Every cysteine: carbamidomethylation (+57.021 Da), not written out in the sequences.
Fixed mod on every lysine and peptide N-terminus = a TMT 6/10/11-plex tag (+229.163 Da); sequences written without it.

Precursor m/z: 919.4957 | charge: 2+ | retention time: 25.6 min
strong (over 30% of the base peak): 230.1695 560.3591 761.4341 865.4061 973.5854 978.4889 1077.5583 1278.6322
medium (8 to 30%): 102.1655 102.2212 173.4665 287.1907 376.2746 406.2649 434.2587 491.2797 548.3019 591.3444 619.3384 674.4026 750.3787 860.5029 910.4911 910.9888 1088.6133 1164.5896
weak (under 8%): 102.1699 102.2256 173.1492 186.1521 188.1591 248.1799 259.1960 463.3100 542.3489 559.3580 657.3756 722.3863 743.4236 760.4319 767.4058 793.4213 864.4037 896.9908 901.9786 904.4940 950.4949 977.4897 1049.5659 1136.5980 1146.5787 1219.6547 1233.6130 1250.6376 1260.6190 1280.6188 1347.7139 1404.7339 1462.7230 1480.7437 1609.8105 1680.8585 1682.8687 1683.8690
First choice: GFGGAMDLVSNPSK - near certain, 99%
Molecular formula: C75[13C]8H134N18[15N]2O24S
Mass error: -2.2 ppm
Intensity explained: 88%
Bonds covered: 13 of 13
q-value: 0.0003
Protein match: Succinyl-CoA:3-ketoacid-coenzyme A transferase (CTHT_0017510, G0S2K1)
Fragment ions: y1 = 376.2746 | y2 = 463.3100 | y3 = 560.3591 | y4 = 674.4026 | y5 = 761.4341 | y6 = 860.5029 | y7 = 973.5854 | y8 = 1088.6133 | y9 = 1219.6547 | y11 = 1347.7139 | y12 = 1404.7339 | b1 = 287.1907 | b2 = 434.2587 | b3 = 491.2797 | b4 = 548.3019 | b5 = 619.3384 | b6 = 750.3787 | b7 = 865.4061 | b8 = 978.4889 | b9 = 1077.5583 | b10 = 1164.5896 | b11 = 1278.6322 | b13 = 1462.7230 | y3-H2O = 542.3489 | y4-NH3 = 657.3756 | y5-H2O = 743.4236 | y13-H2O++ = 767.4058 | b10-H2O = 1146.5787 | b11-H2O = 1260.6190 | a1 = 259.1960 | a2 = 406.2649 | a5 = 591.3444 | a6 = 722.3863 | a8 = 950.4949 | a9 = 1049.5659 | a10 = 1136.5980 | a11 = 1250.6376 | parent-H2O++ = 910.4911 | parent-NH3++ = 910.9888 | tag ion = 230.1695

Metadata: Sample: Thermochaetoides thermophila. Mycelium ground in liquid nitrogen, phenol extraction, trypsin digestion, TMT-10plex labelling, high-pH reversed-phase fractionation; HILIC glycopeptide enrichment with PNGase F deglycosylation; nanoLC-MS/MS data-dependent acquisition on Orbitrap. Experimental condition: strain: CGMCC 3.17990; material: mycelium; medium: CCM medium; time: 3 days growth; temperature: 30, 50 and 55 °C mixed in one TMT set; fraction: 13. Peptides were generated by digestion with trypsin. Acquisition details: instrument Q Exactive Plus, fragmentation HCD.